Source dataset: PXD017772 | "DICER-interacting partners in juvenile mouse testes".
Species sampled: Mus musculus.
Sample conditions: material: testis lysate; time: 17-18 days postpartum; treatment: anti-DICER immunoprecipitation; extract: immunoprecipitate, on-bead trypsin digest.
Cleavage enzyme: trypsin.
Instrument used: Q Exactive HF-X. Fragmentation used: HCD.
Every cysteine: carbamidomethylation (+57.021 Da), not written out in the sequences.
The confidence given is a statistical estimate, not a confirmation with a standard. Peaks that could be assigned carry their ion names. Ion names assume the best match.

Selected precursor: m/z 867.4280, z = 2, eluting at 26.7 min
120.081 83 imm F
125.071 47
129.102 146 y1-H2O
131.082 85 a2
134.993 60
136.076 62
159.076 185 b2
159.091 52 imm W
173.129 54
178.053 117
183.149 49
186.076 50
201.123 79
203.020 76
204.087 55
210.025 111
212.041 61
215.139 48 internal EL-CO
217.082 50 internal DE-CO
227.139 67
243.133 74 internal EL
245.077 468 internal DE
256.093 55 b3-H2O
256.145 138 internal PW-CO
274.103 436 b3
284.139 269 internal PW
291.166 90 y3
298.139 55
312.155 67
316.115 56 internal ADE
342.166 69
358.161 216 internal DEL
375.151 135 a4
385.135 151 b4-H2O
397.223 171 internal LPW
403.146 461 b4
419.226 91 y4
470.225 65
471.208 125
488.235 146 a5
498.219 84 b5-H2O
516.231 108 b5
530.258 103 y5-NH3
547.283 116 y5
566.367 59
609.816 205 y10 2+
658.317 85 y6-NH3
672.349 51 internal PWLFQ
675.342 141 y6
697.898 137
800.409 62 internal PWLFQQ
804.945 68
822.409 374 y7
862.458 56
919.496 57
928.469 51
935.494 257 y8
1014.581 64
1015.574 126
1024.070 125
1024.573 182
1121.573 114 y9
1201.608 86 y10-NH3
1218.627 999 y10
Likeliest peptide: SADELPWLFQQQGSK
Estimated confidence: secure
PTMs: none
Precursor error: -0.3 ppm
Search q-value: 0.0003
Organism: Mus musculus
Precursor neutral mass: 1732.841 Da